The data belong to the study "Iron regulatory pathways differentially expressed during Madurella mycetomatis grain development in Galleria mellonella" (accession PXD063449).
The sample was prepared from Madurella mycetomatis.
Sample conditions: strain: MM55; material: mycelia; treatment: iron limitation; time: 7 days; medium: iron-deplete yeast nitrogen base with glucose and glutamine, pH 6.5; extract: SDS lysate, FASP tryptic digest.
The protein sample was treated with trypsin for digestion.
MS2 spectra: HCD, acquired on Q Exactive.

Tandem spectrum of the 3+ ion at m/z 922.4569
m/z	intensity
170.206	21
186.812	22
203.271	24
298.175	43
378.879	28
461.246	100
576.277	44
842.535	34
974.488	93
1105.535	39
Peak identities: y4 = 461.246, y5 +D = 576.277, y9 = 974.488, y10 +M = 1105.535, b3-H2O = 298.175
Sequences that fit:
- TTIAGGQGTMWTTLLQMGELVDTANR - 60%
Measured neutral mass: 2764.349 Da